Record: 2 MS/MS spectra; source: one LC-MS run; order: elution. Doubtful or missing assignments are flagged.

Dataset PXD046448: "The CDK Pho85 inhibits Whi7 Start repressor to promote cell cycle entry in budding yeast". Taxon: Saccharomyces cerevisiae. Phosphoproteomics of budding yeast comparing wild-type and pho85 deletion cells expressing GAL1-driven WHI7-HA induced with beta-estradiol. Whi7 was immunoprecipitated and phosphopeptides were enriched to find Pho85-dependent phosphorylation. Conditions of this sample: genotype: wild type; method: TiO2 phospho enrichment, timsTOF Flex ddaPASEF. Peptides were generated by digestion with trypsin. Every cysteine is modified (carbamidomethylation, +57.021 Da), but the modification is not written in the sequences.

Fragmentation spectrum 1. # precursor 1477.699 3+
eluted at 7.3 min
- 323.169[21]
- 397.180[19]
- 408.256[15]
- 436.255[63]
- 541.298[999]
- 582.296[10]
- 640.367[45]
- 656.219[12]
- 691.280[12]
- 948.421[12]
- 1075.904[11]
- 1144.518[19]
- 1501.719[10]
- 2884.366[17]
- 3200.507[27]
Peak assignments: 541.298 [y5], 436.255 [internal PPQI], 640.367 [y6], 3200.507 [b28], 323.169 [internal PPQ], 1144.518 [y10]
Best hit: AATAAAQQQQQQQQQQQQQQQQHQTQSISNDM[+15.9949]QVPPQIS (prob. 60%)

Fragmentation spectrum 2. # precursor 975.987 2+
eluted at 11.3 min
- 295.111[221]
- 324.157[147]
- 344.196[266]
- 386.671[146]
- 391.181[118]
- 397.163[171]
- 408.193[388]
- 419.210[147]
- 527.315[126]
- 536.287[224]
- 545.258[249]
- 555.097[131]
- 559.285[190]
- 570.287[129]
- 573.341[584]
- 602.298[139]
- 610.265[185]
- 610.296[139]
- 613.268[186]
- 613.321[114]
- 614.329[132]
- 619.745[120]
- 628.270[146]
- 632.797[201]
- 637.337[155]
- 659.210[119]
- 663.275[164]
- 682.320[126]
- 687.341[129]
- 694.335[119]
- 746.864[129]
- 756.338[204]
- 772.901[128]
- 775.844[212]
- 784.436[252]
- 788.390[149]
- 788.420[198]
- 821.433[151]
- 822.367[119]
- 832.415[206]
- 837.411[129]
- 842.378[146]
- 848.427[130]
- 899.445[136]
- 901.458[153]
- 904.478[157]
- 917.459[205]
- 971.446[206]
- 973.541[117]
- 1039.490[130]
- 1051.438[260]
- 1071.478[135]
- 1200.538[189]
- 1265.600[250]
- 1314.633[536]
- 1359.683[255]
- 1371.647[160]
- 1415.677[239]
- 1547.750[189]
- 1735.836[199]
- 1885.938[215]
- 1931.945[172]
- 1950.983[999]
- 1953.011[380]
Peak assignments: 573.341 [b5-64], 1314.633 [y11], 408.193 [b3], 344.196 [b3-64], 784.436 [b7-64], 1415.677 [y12], 536.287 [b4], 295.111 [b2], 917.459 [y8], 632.797 [b10^2], 788.420 [y7], 1200.538 [y10-17], 637.337 [b5], 628.270 [internal PNWET], 899.445 [y8-18], 848.427 [b7], 570.287 [y5-18]
Best hit: M[+15.9949]FLKTPNWETVNETPK (prob. 99%)
Modifications: oxidation on M1; Order not shown by the fragments: M1-F2, P6-N7, V11-K16